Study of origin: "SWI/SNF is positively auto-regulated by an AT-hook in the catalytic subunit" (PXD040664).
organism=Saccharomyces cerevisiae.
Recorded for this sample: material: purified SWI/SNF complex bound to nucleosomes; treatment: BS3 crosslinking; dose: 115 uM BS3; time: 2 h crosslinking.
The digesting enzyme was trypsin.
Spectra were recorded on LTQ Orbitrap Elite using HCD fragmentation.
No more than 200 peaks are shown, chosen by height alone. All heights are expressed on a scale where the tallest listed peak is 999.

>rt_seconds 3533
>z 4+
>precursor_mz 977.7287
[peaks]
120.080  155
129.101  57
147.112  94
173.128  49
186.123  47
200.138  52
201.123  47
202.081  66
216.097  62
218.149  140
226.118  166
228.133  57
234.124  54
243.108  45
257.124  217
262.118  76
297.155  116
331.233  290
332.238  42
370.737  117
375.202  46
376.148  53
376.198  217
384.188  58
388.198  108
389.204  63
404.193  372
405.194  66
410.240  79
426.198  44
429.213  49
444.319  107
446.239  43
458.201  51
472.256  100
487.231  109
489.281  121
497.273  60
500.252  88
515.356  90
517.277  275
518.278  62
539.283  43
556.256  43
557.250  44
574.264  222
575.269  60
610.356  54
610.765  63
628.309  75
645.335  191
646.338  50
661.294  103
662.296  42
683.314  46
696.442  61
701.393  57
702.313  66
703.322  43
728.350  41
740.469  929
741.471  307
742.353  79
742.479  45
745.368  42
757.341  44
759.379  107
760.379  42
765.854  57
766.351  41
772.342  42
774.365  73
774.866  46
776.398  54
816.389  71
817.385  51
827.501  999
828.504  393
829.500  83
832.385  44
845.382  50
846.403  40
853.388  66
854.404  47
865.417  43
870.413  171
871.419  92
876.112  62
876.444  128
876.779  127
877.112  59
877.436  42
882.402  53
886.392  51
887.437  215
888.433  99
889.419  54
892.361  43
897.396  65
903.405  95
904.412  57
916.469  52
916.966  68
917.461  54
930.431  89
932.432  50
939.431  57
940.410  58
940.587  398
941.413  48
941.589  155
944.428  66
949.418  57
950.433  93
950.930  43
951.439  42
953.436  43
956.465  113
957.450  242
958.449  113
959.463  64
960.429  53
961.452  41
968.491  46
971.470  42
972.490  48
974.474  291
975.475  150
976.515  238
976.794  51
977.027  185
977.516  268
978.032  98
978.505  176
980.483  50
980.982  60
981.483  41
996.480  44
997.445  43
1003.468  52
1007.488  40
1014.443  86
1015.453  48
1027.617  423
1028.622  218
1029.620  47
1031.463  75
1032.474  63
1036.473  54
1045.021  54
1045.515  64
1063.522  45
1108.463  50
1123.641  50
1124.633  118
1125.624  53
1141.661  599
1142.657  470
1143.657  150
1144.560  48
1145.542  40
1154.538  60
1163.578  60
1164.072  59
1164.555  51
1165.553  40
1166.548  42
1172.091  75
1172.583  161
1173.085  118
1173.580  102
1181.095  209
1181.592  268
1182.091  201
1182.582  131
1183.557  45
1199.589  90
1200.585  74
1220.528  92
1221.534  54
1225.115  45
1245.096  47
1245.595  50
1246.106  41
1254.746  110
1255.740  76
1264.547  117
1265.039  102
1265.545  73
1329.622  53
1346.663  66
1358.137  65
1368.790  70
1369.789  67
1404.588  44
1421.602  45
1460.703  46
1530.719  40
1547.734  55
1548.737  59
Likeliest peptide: AANFIQNQSPQFNSPYDSNNSNTNLNSLSPQAILAK
Reliability: very high
Monoisotopic mass: 3906.8773 Da
Error: +2.2 ppm
Cleavages seen: 23 of 35
Protein: SWI/SNF chromatin-remodeling complex subunit SWI1 (SWI1, P09547)
Location: 132-167
Fragment ions:
120.08,immonium F
129.10,y1-H2O
147.11,y1
200.14,y2-H2O
201.12,y2-NH3
202.08,internal NS
216.10,internal QS
218.15,y2
226.12,internal PQ
228.13,internal NL
234.12,internal NF-CO
243.11,internal QN
257.12,b3
262.12,internal NF
297.16,internal PQA
331.23,y3
332.24,y3 isotope
370.74,y7 2+
375.20,internal NFI
376.15,internal PYD
376.20,a4
384.19,internal SPQA
404.19,b4
405.19,b4 isotope
410.24,internal PQAI
429.21,internal NLNS
444.32,y4
446.24,internal ANFI
458.20,internal QNQS
487.23,internal PQFN
489.28,a5
500.25,b5-NH3
515.36,y5
517.28,b5
518.28,b5 isotope
574.26,internal PQFNS
575.27,internal PQFNS isotope
628.31,b6-NH3
645.34,b6
646.34,b6 isotope
740.47,y7
741.47,y7 isotope
742.35,b7-NH3
742.48,y7 2nd isotope
759.38,b7
760.38,b7 isotope
827.50,y8
828.50,y8 isotope
829.50,y8 2nd isotope
870.41,b8-NH3
871.42,b8-NH3 isotope
887.44,b8
888.43,b8 isotope
940.59,y9
941.59,y9 isotope
956.47,b9-H2O
957.45,b9-NH3
958.45,b9-NH3 isotope
974.47,b9
975.48,b9 isotope
1027.62,y10
1028.62,y10 isotope
1029.62,y10 2nd isotope
1123.64,y11-H2O
1124.63,y11-NH3
1141.66,y11
1142.66,y11 isotope
1143.66,y11 2nd isotope
1172.09,y22-H2O 2+
1172.58,y22-NH3 2+
1173.09,y22-NH3 2+ isotope
1173.58,y22-NH3 2+ 2nd isotope
1181.10,y22 2+
1181.59,y22 2+ isotope
1182.09,y22 2+ 2nd isotope
1199.59,b11
1200.59,b11 isotope
1254.75,y12
1255.74,y12 isotope
1329.62,b12-NH3
1346.66,b12
1368.79,y13
1369.79,y13 isotope
1460.70,b13
1530.72,b14-NH3
1547.73,b14
1548.74,b14 isotope